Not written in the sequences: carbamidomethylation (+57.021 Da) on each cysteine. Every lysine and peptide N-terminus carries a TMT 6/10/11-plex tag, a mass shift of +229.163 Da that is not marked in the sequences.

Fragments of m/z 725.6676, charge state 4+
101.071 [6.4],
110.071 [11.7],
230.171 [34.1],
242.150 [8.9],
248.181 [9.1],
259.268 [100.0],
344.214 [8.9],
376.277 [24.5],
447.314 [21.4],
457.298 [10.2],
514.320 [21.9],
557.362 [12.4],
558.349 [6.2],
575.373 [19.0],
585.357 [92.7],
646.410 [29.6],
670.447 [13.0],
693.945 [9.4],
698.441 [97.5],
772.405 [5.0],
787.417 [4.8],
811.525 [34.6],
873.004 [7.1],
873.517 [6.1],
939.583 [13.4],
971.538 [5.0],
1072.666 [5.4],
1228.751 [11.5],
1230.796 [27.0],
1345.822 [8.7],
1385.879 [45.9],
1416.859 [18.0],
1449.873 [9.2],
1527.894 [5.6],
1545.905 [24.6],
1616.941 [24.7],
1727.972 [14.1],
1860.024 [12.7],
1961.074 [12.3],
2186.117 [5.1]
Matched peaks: 376.277 (y1+) | 447.314 (y2+) | 575.373 (y3+) | 646.410 (y4+) | 1230.796 (y7+) | 1345.822 (y8+) | 1416.859 (y9+) | 1545.905 (y10+) | 1616.941 (y11+) | 873.004 (y12++) | 1860.024 (y13+) | 1961.074 (y14+) | 344.214 (b1+) | 457.298 (b2+) | 514.320 (b3+) | 585.357 (b4+) | 698.441 (b5+) | 811.525 (b6+) | 939.583 (b7+) | 557.362 (y3-H2O+) | 558.349 (y3-NH3+) | 1527.894 (y10-H2O+) | 1727.972 (y12-NH3+) | 670.447 (a5+) | 242.150 (int LQ) | 101.071 (imm Q) | 230.171 (cleaved tag)
Peptide candidates:
  NIGAILQTDQAEADKNIAQAK (high, 99%)
Formula: C117[13C]12H218N31[15N]3O40
Error: +1.0 ppm
Explained intensity: 73%
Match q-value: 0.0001
Source protein: Flotillin-like protein FloA (floA, P54466)
Residues: 230-250
Taxon: Bacillus subtilis
Measured neutral mass: 2898.641 Da
Residues the ladder does not order: K15-I17

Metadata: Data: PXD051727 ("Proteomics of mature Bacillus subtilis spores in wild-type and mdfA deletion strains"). Derived from Bacillus subtilis PY79. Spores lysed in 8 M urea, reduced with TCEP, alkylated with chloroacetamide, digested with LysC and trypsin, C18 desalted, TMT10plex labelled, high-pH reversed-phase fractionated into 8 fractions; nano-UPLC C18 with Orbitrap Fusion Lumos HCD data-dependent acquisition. Sample conditions: strain: PY79; material: mature spores; extract: high pH reversed-phase peptide fraction; fraction: 5. Protease for the digest: trypsin.